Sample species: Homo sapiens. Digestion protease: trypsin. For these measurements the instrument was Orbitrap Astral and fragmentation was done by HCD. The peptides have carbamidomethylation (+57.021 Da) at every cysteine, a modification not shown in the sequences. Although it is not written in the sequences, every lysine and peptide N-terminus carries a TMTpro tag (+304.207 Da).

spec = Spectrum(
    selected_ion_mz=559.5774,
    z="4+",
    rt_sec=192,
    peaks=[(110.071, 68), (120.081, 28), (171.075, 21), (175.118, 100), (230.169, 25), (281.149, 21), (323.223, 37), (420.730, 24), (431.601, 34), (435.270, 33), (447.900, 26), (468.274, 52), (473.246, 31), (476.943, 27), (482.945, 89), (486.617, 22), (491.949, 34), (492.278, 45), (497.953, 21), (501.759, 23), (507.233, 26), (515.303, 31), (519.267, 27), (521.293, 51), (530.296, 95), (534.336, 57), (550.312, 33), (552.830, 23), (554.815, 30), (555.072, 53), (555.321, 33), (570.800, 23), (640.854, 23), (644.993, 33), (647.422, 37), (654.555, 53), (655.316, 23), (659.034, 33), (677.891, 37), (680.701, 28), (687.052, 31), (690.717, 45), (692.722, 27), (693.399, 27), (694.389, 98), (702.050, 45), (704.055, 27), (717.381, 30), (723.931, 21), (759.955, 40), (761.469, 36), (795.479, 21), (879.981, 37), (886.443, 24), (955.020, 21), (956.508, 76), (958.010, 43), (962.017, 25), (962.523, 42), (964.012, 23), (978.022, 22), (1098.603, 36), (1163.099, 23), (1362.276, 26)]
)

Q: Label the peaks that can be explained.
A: 175.118 [y1 +R] | 435.270 [y3 +LF] | 534.336 [y4 +V] | 647.422 [y5 +L] | 761.469 [y6 +N] | 1098.603 [y9 +AEH] | 492.278 [b7^3] | 530.296 [b8^3 +N] | 555.072 [precursor-18^4] | 555.321 [precursor-17^4] | 110.071 [imm. H] | 120.081 [imm. F]

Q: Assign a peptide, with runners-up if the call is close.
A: KREDAEHNLVLFR, probable, 95%